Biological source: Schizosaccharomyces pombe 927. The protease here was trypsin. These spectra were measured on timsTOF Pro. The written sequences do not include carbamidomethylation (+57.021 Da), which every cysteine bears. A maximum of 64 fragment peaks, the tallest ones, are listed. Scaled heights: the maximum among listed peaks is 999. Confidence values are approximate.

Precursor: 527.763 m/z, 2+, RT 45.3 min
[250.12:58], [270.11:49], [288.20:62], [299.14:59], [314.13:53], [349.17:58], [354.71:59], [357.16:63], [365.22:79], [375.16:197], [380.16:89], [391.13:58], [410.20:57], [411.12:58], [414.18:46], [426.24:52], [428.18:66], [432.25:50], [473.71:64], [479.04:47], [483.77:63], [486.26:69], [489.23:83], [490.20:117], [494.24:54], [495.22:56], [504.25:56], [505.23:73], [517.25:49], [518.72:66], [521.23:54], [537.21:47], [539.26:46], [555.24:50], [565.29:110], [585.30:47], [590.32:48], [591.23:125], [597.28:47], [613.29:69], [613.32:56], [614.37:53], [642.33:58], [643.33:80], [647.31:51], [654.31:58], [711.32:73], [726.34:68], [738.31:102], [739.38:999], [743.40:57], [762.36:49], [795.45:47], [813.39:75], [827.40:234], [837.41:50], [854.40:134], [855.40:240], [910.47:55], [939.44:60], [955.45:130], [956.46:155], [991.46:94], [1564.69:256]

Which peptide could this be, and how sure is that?
1) VTDPNYFAK (0.99)

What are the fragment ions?
314.13 -> internal TDP, 365.22 -> y3, 642.33 -> y5, 739.38 -> y6, 854.40 -> y7, 955.45 -> y8, 956.46 -> y8 iso1

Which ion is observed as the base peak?
The peak at m/z 739.38 is the ion y6, which here means the last 6 residues (PNYFAK), charge 1+.

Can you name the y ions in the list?
y3, y5, y6, y7 and y8.

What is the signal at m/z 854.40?
The identity of the m/z 854.40 peak is y7: the last 7 residues (DPNYFAK), charge 1+.